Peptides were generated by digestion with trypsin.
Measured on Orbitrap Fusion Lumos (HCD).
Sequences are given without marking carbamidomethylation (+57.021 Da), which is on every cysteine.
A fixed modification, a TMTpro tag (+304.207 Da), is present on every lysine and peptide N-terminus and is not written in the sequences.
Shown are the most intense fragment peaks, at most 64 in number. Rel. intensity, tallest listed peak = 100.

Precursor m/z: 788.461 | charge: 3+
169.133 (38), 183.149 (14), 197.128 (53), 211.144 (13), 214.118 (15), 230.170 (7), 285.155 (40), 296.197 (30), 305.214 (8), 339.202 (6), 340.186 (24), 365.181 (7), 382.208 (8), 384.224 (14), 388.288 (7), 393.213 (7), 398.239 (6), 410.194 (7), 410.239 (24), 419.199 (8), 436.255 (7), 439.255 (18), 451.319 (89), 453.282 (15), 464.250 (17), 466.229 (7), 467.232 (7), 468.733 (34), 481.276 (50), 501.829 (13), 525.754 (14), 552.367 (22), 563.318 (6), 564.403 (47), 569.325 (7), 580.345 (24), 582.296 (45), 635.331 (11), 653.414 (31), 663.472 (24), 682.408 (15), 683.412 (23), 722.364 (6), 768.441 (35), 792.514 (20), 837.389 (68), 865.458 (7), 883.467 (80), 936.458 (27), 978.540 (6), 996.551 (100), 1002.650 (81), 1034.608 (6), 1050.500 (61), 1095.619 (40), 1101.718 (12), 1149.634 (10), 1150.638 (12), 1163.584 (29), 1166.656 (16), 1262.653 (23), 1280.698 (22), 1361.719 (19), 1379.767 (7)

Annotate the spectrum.
451.319 (y1+ +K) | 564.403 (y2+ +I) | 663.472 (y3+ +V) | 792.514 (y4+ +E) | 1002.650 (y6+ +PL) | 501.829 (y6++) | 1101.718 (y7+ +V) | 635.331 (b3+ +NTD) | 722.364 (b4+ +S) | 837.389 (b5+ +D) | 936.458 (b6+ +V) | 1050.500 (b7+ +N) | 1163.584 (b8+ +L) | 1262.653 (b9+ +V) | 1361.719 (b10+ +V) | 296.197 (internal VVP) | 340.186 (internal PLE) | 439.255 (internal VPLE) | 305.214 (intact tag)

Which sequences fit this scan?
NTDSDVNLVVPLEVIK - very strong

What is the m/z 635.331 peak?
Ion b3+ is the peak at m/z 635.331: the first 3 residues (NTD), charge 1+.

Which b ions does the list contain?
b3, b4, b5, b6, b7, b8, b9 and b10.

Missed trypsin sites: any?
No, none.

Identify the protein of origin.
Cap-specific mRNA (nucleoside-2'-O-)-methyltransferase 1 (CMTR1, Q8N1G2), residues 472 to 487.